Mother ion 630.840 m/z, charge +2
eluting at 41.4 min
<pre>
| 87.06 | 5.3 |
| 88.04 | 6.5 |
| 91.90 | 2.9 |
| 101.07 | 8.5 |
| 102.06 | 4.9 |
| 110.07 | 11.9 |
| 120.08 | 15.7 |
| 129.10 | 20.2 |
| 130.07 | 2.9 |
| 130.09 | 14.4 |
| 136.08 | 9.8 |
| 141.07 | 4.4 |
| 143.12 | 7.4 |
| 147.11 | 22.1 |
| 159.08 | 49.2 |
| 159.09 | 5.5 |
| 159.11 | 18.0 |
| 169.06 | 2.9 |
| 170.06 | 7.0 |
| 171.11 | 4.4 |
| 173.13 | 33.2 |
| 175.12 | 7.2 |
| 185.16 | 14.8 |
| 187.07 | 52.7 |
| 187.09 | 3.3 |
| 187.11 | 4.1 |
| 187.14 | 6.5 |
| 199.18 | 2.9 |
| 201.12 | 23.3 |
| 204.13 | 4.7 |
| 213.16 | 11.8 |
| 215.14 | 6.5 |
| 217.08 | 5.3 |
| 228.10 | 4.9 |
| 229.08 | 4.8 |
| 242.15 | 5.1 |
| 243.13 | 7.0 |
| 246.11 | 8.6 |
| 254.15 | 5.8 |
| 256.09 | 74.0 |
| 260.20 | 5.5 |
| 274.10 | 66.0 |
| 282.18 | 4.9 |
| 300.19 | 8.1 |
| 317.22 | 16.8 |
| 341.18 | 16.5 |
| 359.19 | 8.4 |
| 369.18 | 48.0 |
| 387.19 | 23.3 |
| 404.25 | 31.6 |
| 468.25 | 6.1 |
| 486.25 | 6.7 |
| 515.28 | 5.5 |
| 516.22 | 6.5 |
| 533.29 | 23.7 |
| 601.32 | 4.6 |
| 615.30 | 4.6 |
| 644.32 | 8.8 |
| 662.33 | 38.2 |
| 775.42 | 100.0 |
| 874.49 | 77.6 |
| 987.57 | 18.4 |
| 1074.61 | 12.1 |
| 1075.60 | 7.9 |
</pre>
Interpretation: DASLVLEESGLK
Confidence in the match: confident, 99%
Chemical formula: C54H93N13O21; Calculated mass: 1259.6609 Da; Matched intensity: 82%; Bond coverage: 10 of 11; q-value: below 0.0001; Organism: Homo sapiens
Assigned peaks:
y1	147.11
y2	260.20
y3	317.22
y4	404.25
y5	533.29
y6	662.33
y7	775.42
y8	874.49
y9	987.57
y10	1074.61
b2	187.07
b3	274.10
b4	387.19
b5	486.25
y1-H2O	129.10
y1-NH3	130.09
y3-NH3	300.19
y5-H2O	515.28
y6-H2O	644.32
b2-H2O	169.06
b3-H2O	256.09
b4-H2O	369.18
b5-H2O	468.25
a1	88.04
a2	159.08
a3	246.11
a4	359.19
internal GL-CO	143.12
internal GL	171.11
internal SL-CO	173.13
internal LV-CO	185.16
internal SL	201.12
internal LV	213.16
internal LE-CO	215.14
internal ES	217.08
internal LE	243.13
E immonium	102.06

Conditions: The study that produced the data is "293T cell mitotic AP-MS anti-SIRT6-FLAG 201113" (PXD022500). The sample is from Homo sapiens. Recorded for this sample: strain: HEK293T; material: cells; treatment: paclitaxel (mitotic arrest); time: mitosis; medium: DMEM with 10% fetal bovine serum; extract: anti-FLAG immunoprecipitation, in-gel digest. Proteolytic enzyme: trypsin. Which instrument and fragmentation? Q Exactive HF and HCD.